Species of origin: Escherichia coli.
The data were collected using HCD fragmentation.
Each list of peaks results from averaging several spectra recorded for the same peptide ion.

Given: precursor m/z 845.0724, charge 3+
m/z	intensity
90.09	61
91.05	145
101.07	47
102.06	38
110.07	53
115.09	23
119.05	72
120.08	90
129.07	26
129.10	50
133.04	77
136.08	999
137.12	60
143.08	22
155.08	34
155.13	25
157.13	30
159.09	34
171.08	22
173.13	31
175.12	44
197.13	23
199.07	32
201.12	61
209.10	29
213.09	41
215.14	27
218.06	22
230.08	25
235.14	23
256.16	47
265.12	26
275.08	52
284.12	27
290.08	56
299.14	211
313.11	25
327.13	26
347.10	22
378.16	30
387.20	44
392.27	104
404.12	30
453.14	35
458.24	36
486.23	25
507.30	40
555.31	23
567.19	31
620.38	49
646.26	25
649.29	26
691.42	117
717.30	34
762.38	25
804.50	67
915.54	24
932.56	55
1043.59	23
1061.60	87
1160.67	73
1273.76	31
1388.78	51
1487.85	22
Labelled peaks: {"101.07": "imm(Q)", "102.06": "imm(E)", "129.10": "y1-H2O", "133.04": "imm(C(cam))", "136.08": "imm(Y)", "201.12": "y2-NH3", "275.08": "GGC[+57.0215] internal", "299.14": "a2", "327.13": "b2", "404.12": "GC[+57.0215]E[+57.0215] internal", "567.19": "GC[+57.0215]E[+57.0215]Y internal"}
Peptide: YYGGC[+57.0215]E[+57.0215]YVD[+57.0215]IVEQLAIDR[+57.0215]AK (confidence 10%); else YYGGC[+57.0215]EYVDIVE[+57.0215]QLAID[+57.0215]R[+57.0215]AK (confidence 10%); else YYGGC[+57.0215]EYVD[+57.0215]IVEQLAID[+57.0215]R[+57.0215]AK (confidence 10%); else YYGGC[+57.0215]E[+57.0215]YVDIVEQLAID[+57.0215]R[+57.0215]AK (confidence 10%)
Too few site-determining ions to place the modification firmly.